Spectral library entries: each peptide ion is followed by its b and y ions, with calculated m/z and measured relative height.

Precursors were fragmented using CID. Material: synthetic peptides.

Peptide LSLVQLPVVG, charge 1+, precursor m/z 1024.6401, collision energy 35
(371.229 5) y4+
(413.276 3) b4+
(484.313 5) y5+
(541.334 9) b5+
(612.372 5) y6+
(654.419 48) b6+
(711.440 1) y7+
(751.471 4) b7+
(824.524 4) y8+
(850.540 27) b8+
(911.556 2) y9+
(949.608 100) b9+

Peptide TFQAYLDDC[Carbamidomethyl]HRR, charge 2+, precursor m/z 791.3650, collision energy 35
(249.123 4) b2+
(377.182 10) b3+
(429.685 4) y6++
(448.219 15) b4+
(468.279 3) y3+
(486.227 2) y7++
(567.759 6) y8++
(603.278 12) y9++
(611.282 24) b5+
(626.259 2) b10++
(628.310 100) y4+
(667.307 7) y10++
(704.309 4) b11++
(724.366 15) b6+
(740.841 5) y11++
(743.337 65) y5+
(839.393 13) b7+
(858.364 3) y6+
(954.420 32) b8+
(971.448 2) y7+
(1134.511 1) y8+
(1205.548 2) y9+
(1251.510 2) b10+
(1407.611 15) b11+

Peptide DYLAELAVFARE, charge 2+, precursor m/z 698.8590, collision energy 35
(279.098 3) b2+
(304.162 8) y2+
(375.199 16) y3+
(392.182 6) b3+
(463.219 4) b4+
(522.267 31) y4+
(559.814 1) y10++
(592.261 7) b5+
(621.336 19) y5+
(625.332 100) b11++
(641.346 1) y11++
(692.373 6) y6+
(705.345 3) b6+
(776.383 18) b7+
(805.457 8) y7+
(875.451 28) b8+
(934.499 7) y8+
(1005.536 6) y9+
(1022.519 11) b9+
(1093.556 14) b10+
(1118.620 2) y10+
(1249.658 11) b11+

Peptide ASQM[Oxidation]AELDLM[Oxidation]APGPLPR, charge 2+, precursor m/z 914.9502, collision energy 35
(272.172 5) y2+
(287.135 1) b3+
(385.256 1) y3+
(427.731 2) y8++
(434.170 3) b4+
(482.309 5) y4+
(484.273 1) y9++
(505.208 2) b5+
(539.330 9) y5+
(541.787 3) y10++
(598.329 2) y11++
(634.250 8) b6+
(636.383 100) y6+
(662.850 3) y12++
(707.420 46) y7+
(747.334 12) b7+
(771.886 5) y14++
(835.916 16) y15++
(854.455 25) y8+
(862.361 19) b8+
(879.432 7) y16++
(967.539 20) y9+
(975.445 12) b9+
(1082.566 36) y10+
(1122.481 31) b10+
(1193.518 68) b11+
(1195.650 29) y11+
(1290.570 3) b12+
(1324.693 16) y12+
(1347.592 4) b13+
(1395.730 10) y13+
(1542.766 2) y14+
(1557.729 26) b15+
(1654.781 2) b16+

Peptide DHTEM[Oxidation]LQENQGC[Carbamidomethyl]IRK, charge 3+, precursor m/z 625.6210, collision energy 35
(253.093 22) b2+
(303.214 2) y2+
(317.179 2) y5++
(354.141 5) b3+
(372.155 5) b6++
(438.229 11) y7++
(483.183 5) b4+
(502.751 5) y8++
(557.727 2) b9++
(566.780 6) y9++
(576.329 6) y4+
(630.219 3) b5+
(633.350 14) y5+
(650.267 2) b11++
(696.840 11) y11++
(730.282 3) b12++
(743.303 6) b6+
(761.409 36) y6+
(811.885 100) y13++
(864.875 8) b14++
(871.361 5) b7+
(875.452 6) y7+
(1000.404 3) b8+
(1004.494 5) y8+

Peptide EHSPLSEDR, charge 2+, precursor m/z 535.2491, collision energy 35
(175.119 10) y1+
(267.109 49) b2+
(290.146 21) y2+
(354.141 33) b3+
(402.198 3) y7++
(419.188 3) y3+
(451.194 5) b4+
(470.728 10) y8++
(506.221 13) y4+
(619.305 3) y5+
(716.357 97) y6+
(780.352 8) b7+
(803.389 100) y7+
(895.379 3) b8+

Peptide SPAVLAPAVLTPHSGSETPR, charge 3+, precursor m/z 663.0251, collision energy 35
(256.129 8) b3+
(355.198 15) b4+
(373.219 1) y3+
(435.707 4) y8++
(468.282 10) b5+
(484.233 4) y9++
(534.757 5) y10++
(539.319 19) b6+
(589.294 1) y5+
(591.299 4) y11++
(627.864 7) b13++
(636.372 7) b7+
(640.833 5) y12++
(646.315 12) y6+
(676.352 2) y13++
(707.409 3) b8+
(724.878 78) y14++
(733.348 2) y7+
(760.397 38) y15++
(806.477 2) b9+
(807.928 5) b17++
(816.939 100) y16++
(858.452 1) b18++
(866.473 16) y17++
(870.406 1) y8+
(901.992 16) y18++
(906.978 1) b19++
(919.561 3) b10+
(950.518 1) y19++
(967.459 6) y9+
(1020.609 1) b11+
(1068.507 2) y10+

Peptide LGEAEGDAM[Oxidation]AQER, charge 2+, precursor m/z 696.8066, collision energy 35
(300.155 6) b3+
(304.162 8) y2+
(371.193 9) b4+
(432.220 11) y3+
(447.193 1) y8++
(500.235 14) b5+
(503.257 26) y4+
(511.714 4) y9++
(547.233 11) y10++
(557.257 3) b6+
(611.754 6) y11++
(640.265 7) y12++
(650.293 21) y5+
(672.284 15) b7+
(721.330 33) y6+
(743.321 6) b8+
(836.357 20) y7+
(890.356 9) b9+
(893.378 100) y8+
(961.393 5) b10+
(1022.421 39) y9+
(1089.452 7) b11+
(1093.458 20) y10+
(1218.494 6) b12+

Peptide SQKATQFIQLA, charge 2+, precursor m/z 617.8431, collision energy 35
(203.139 9) y2+
(216.098 5) b2+
(258.642 1) b5++
(322.672 1) b6++
(331.198 25) y3+
(344.193 13) b3+
(396.206 3) b7++
(415.230 9) b4+
(444.282 11) y4+
(452.748 7) b8++
(510.298 3) y9++
(516.278 59) b5+
(573.319 100) b10++
(574.327 54) y10++
(591.350 33) y5+
(644.336 34) b6+
(719.409 14) y6+
(791.405 23) b7+
(820.456 7) y7+
(891.493 6) y8+
(904.489 85) b8+
(1019.588 10) y9+
(1032.547 43) b9+